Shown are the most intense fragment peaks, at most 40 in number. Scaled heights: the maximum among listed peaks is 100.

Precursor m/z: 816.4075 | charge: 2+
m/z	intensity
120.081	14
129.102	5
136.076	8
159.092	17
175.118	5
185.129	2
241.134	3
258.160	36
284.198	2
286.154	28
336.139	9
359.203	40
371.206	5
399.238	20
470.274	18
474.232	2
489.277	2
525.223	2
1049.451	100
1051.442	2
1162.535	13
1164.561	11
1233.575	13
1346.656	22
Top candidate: WVLALPEFSDDPSR
ID confidence: 99%
Mods: none
Molecular formula: C75H110N18O23
Precursor mass error: +0.8 ppm
Intensity explained: 87%
Cleavages seen: 7 of 13
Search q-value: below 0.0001
Taxon: Pseudomonas putida
Observed mass: 1630.800 Da
Order not fixed by the main ion series: W1-V2, P6-D10, P12-S13
What each peak is:
y1: 175.12
y3: 359.20
y4: 474.23
y9: 1049.45
y10: 1162.54
y11: 1233.58
y12: 1346.66
b2: 286.15
b3: 399.24
b4: 470.27
a2: 258.16
internal-LA: 185.13
internal-VLA: 284.20
immonium F: 120.08
immonium W: 159.09

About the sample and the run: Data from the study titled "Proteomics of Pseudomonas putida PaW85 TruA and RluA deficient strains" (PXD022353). The specimen is from Pseudomonas putida KT2440. Sample details: strain: PaW85 (KT2440 isogenic); material: whole cells; genotype: rluA deletion; medium: M9 glucose + casamino acids; time: mid-log phase. Proteolysis: trypsin. Analysis was carried out on LTQ Orbitrap XL.